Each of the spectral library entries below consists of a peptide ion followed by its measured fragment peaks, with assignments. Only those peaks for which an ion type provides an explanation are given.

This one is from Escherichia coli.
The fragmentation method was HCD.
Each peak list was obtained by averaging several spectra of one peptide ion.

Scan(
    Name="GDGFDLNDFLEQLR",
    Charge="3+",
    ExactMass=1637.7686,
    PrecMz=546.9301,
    mz_values=[120.080,145.060,173.055,175.117,201.121,229.117,230.076,243.131,288.200,349.147,377.143,416.257,458.186,474.159,492.169,527.290,545.300,658.382,805.447,817.298,834.315,920.474,1034.511],
    intensity_values=[825,51,130,226,144,68,103,69,126,53,81,321,92,81,78,78,1000,756,203,65,159,159,117],
    ion=["imm(F)","a2","b2","y1","int DL-CO","int DL","b3","int LE","y2","a4","b4","y3","int DLND","b5-H2O","b5","y4-H2O","y4","y5","y6","b8-NH3","b8","y7","y8"]
)
Certainty: 99%

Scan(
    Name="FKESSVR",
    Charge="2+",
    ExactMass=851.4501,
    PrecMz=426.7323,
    mz_values=[102.055,112.087,120.081,147.077,157.061,158.092,175.072,175.119,257.161,259.144,276.171,344.193,344.685,353.198,361.219,387.201,405.214,418.216,448.252,559.284,577.294,705.390],
    intensity_values=[19,24,315,18,26,41,26,168,24,31,87,26,114,224,31,27,47,28,303,104,1000,121],
    ion=["imm(E)","imm(R-NH3)","imm(F)","int SS-CO","int SS-H2O","y1-NH3","int SS","y1","y2-NH3","b2-NH3","b2","y3-NH3","y6-NH3++","y6++","y3","b3-H2O","b3","p-NH3++","y4","y5-H2O","y5","y6"]
)
Certainty: 99%

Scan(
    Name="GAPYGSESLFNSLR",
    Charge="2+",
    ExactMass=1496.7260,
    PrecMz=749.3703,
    mz_values=[120.081,136.076,169.097,175.119,201.123,226.118,233.128,261.123,318.145,489.278,636.346,685.340,836.462,965.505,1052.536,1109.558,1272.623],
    intensity_values=[234,274,104,242,102,166,986,300,192,104,250,250,358,212,260,1000,410],
    ion=["imm(F)","imm(Y)","int AP","y1","int SL","b3","int PY-CO","int PY","int PYG","y4","y5","y12++","y7","y8","y9","y10","y11"]
)
Certainty: 99%

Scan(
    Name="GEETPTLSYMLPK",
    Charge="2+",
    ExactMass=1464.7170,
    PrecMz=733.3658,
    mz_values=[102.056,129.103,130.087,136.076,147.113,159.077,183.150,187.072,203.103,211.145,213.087,215.139,226.155,231.098,244.166,316.114,357.250,417.162,525.288,693.329,738.386,851.471,952.519,1049.572,1150.619,1151.625],
    intensity_values=[192,313,103,413,230,554,223,1000,102,443,278,91,113,207,708,254,119,153,283,141,215,141,143,745,91,119],
    ion=["imm(E)","y1-H2O","y1-NH3","imm(Y)","y1","a2","int LP-CO","b2","int ET-CO","int LP","int ET-H2O","int TL","y2-H2O","int ET","y2","b3","y3","b4","y9++","int PTLSYM","y6","y7","y8","y9","y10","y10 M+1"]
)
Certainty: 99%

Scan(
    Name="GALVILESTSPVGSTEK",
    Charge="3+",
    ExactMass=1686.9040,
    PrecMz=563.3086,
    mz_values=[129.065,129.101,147.111,169.132,197.126,199.178,215.137,227.174,242.147,243.132,313.219,341.214,359.189,454.302,521.251,620.319,674.341,717.370,804.398,992.475,1121.510,1234.599],
    intensity_values=[158,383,209,108,413,232,745,158,738,218,215,334,570,125,617,288,223,1000,374,433,218,144],
    ion=["b2","y1-H2O","y1","int PV-CO","int PV","int IL-CO","int LE-CO","int IL","b3","int LE","a4","b4","y7++","b5","y5","y6","y13++","y7","y8","y10","y11","y12"]
)
Certainty: 99%